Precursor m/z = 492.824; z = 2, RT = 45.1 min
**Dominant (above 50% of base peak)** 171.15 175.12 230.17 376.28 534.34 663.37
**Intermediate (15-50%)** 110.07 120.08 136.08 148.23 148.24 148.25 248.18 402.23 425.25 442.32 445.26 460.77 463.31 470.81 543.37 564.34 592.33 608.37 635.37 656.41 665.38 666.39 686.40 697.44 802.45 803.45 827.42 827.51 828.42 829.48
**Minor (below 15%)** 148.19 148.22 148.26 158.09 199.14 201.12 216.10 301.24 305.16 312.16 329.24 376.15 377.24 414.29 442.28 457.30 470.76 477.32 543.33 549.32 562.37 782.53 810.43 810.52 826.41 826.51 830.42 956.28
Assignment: [+229.1629]-VITPGIR
How sure: 0.95
Mods: a TMT 6/10/11-plex tag on the N-terminus
Molecular formula: C42[13C]4H82N11[15N]O11
Monoisotopic mass: 983.6331 Da
Intensity explained: 27%
Bonds covered: 5 of 6
Measured neutral mass: 983.633 Da
Stretches of unproven order: P4-G5
Interpreted peaks: 175.12 -> y(1), 442.28 -> y(4), 543.33 -> y(5), 656.41 -> y(6), 329.24 -> b(1), 442.32 -> b(2), 543.37 -> b(3), 697.44 -> b(5), 810.52 -> b(6), 158.09 -> y(1)-NH3, 425.25 -> y(4)-NH3, 301.24 -> a(1), 782.53 -> a(6), 230.17 -> whole tag

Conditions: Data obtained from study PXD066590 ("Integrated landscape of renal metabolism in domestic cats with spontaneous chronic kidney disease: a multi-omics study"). Sample origin: Felis catus. Sample details: material: kidney medulla. Protein digestion was performed with trypsin. Acquisition was done on Orbitrap Fusion Lumos.